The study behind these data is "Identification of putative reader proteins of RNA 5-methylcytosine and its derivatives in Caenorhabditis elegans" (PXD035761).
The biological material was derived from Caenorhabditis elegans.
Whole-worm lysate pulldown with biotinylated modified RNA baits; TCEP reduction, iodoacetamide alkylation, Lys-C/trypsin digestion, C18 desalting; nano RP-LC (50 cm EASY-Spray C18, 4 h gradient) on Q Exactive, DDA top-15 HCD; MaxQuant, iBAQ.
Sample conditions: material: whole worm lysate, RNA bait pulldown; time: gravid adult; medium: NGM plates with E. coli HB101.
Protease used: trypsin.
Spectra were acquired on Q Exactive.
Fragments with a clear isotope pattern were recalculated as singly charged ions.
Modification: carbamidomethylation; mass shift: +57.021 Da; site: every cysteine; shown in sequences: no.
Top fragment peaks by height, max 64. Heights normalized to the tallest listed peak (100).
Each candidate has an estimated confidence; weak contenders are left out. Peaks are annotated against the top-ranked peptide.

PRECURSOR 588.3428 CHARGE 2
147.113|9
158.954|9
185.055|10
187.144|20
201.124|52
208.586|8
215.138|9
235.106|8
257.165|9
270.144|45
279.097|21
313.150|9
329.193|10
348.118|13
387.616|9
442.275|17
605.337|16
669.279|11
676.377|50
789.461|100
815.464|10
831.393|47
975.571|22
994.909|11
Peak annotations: {"y7": 789.461, "b2": 201.124, "y6": 676.377, "b3-H2O": 270.144, "y9": 975.571, "y4": 442.275, "y5": 605.337, "y3": 329.193, "int AY": 235.106}
Match: LSSVLAYLGPR (almost certain, 99%)
PTMs: none
Theoretical neutral mass: 1174.6710 Da
Mass error: +0.0 ppm
Intensity explained: 61%
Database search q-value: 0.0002
Order not fixed by the main ion series: L1-S2, S3-V4, G9-R11